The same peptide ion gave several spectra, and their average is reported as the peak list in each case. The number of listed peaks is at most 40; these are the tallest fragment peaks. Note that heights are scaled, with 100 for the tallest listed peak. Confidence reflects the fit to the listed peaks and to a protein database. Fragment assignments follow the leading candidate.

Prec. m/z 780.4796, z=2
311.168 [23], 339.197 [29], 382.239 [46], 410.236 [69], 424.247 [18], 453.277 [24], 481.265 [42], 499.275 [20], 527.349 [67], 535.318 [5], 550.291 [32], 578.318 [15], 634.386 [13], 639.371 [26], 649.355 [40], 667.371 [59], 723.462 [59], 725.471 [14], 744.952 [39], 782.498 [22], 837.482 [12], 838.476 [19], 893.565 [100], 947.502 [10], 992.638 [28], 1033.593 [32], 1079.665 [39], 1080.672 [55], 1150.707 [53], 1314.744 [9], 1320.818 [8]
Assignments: y5 (527.349); y7 (723.462); y9 (893.565); y10 (992.638); y11 (1079.665); y12 (1150.707); y14 (1320.818); y16^2 (744.952); b5 (410.236); b6 (481.265); b8 (667.371); b10 (837.482); b12 (1033.593); b15 (1314.744); y8-17^2 (382.239); b7-18 (550.291); b8-18 (649.355); a6 (453.277); a8 (639.371); PAGI internal (339.197)
Putative IDs:
#1 APAGIASVLGPVPLAVK [99%]
Modifications: none
Monoisotopic mass: 1558.9447 Da
Share of listed intensity explained: 79%
Cleavages seen: 9 of 16
Order taken from the database: P2-A3, G4-I5, L9-G10, P11-V12, P13-A15, V16-K17

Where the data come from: Sample origin: Zea mays. The fragmentation method was CID.